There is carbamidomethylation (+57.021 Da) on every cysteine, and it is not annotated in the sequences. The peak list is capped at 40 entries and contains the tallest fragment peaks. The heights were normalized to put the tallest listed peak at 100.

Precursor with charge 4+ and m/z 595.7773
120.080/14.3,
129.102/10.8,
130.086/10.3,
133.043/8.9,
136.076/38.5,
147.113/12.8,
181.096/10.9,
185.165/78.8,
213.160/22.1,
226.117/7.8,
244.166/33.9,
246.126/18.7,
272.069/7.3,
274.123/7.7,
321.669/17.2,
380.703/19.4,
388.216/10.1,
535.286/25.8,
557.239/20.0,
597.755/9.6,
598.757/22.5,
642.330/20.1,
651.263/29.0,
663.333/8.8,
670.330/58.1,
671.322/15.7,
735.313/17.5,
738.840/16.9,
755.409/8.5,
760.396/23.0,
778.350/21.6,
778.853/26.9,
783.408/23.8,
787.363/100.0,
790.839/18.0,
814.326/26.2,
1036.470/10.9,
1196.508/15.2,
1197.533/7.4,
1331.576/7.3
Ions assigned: b6+ 670.33; b7+ 783.41; y10++ 598.76; a6+ 642.33; b5+ 557.24; y13-NH3++ 790.84; y12++ 735.31; y10+ 1196.51; y1+ 147.11; y9+ 1036.47; y1-H2O+ 129.10; y1-NH3+ 130.09; immonium C(cam) 133.04; a7+ 755.41
Candidate sequences: {"DNRGNLLQCICTGNGRGEW[+31.9898]K": "35%"}

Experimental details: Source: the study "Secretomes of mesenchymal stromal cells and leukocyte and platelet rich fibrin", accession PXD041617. The sample was obtained from Homo sapiens. Recorded for this sample: material: L-PRF conditioned medium; extract: conditioned medium, 3 kDa ultrafiltration. Cleavage enzyme: trypsin. Measured on LTQ Orbitrap Elite (HCD).